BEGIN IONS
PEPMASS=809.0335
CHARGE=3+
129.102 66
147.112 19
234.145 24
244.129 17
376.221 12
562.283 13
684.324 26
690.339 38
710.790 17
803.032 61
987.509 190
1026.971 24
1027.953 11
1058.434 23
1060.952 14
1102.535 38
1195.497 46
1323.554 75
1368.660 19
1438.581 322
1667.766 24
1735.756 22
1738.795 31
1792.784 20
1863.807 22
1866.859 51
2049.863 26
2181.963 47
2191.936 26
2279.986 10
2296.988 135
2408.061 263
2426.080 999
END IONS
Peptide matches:
#1 QDEADAALQMITVSM(+15.99)QDASEQK | 50%
#2 QDEADAALQM(+15.99)ITVSMQDASEQK | 40%
Source protein: Cytoplasmic dynein 2 heavy chain 1 (DYNC2H1, Q8NCM8)
Location: 2929-2950
Taxon: Homo sapiens
Matched peaks, assuming the first: y21 (2296.988) | y1-H2O (129.102) | p-H2O+++ (803.032) | y17 (1866.859) | y20 (2181.963) | y19++ (1026.971) | b17 (1863.807) | b13-H2O (1368.660) | y1 (147.112) | y5 (562.283) | y21-NH3 (2279.986)

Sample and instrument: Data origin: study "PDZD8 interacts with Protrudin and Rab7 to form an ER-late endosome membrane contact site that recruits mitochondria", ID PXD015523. The analysed material came from Homo sapiens. Recorded for this sample: strain: HCT116; material: cells; treatment: DSP crosslinking; extract: immunoprecipitation, on-bead tryptic digest. The enzyme used for digestion was trypsin. The data come from Q Exactive Plus. Processing: isotope clusters collapsed and converted to charge 1; other peaks left as measured.